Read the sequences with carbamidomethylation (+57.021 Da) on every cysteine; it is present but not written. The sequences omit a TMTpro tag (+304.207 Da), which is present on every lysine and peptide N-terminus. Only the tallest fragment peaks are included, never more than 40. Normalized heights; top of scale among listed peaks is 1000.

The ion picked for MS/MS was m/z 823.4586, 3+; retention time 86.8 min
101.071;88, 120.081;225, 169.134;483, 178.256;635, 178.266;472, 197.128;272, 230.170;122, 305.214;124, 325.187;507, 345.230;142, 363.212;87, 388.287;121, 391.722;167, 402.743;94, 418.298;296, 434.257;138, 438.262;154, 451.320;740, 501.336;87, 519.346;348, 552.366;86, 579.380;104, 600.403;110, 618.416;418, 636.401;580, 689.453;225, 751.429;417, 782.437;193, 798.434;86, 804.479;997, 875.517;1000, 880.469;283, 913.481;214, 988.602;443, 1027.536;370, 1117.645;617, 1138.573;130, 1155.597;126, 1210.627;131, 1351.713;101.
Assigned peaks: Imm-Q at 101.071, Imm-F at 120.081, internal PV-CO at 169.134, internal PV at 197.128, whole tag at 305.214, internal PVQ at 325.187, b(1) at 418.298, y(1) at 451.320, b(2)-H2O at 501.336, b(2) at 519.346, y(2) at 579.380, b(3)-H2O at 600.403, b(3) at 618.416, y(3) at 636.401, b(4) at 689.453, y(4) at 751.429, b(5) at 804.479, b(6) at 875.517, y(5) at 880.469, b(7) at 988.602, y(6) at 1027.536, b(8) at 1117.645, y(7)-NH3 at 1138.573, y(7) at 1155.597, y(9) at 1351.713
Plausible peptides:
- LTVADALEPVQFEDGQK	firm, 99%
Modified residues: only the fixed ones; Molecular formula: C98[13C]14H180N22[15N]4O35; Monoisotopic mass: 2467.3456 Da; Explained intensity: 76%; Bonds covered: 15 of 16; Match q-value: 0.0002; Precursor neutral mass: 2467.354 Da; Stretches of unproven order: P9-V10

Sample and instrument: The sample was sourced from Mus musculus. Sample conditions: material: heart. The proteins underwent trypsin digestion. The peptide ions were fragmented by HCD; the mass spectrometer was Orbitrap Fusion Lumos.